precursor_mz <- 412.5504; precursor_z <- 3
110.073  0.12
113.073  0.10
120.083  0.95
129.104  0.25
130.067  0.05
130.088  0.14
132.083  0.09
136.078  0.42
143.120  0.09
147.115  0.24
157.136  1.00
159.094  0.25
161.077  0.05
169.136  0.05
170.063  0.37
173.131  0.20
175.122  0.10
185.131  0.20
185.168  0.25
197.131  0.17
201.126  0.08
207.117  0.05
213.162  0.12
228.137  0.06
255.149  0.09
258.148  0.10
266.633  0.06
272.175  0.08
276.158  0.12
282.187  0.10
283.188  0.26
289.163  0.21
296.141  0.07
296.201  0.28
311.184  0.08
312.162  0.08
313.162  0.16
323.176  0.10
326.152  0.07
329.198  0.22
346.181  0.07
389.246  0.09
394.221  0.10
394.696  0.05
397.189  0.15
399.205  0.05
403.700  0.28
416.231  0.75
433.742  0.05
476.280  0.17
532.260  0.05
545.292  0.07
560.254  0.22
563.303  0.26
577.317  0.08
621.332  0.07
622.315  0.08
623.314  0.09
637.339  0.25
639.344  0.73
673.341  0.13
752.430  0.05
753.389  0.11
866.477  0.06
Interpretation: TSHAYLFSGPR, 99%
PTMs: none
Formula: C56H82N16O16
Calculated mass: 1234.6095 Da
Residues whose order the peaks leave open: T1-H3
Ions assigned: 120.083 imm(F), 416.231 y4, 136.078 imm(Y), 563.303 y5, 560.254 b5, 329.198 y3, 397.189 b4, 673.341 b6, 110.073 imm(H), 175.122 y1, 255.149 y2-NH3, 272.175 y2, 545.292 y5-H2O, 326.152 b3, 296.141 int(SHA), 532.260 a5, 399.205 y4-NH3

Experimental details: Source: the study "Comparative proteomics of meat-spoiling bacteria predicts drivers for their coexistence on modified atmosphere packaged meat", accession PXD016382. Conditions of this sample: material: bacterial cells; medium: meat simulation medium; time: exponential growth phase. Proteolytic enzyme: trypsin. Instrument: Q Exactive HF-X, HCD.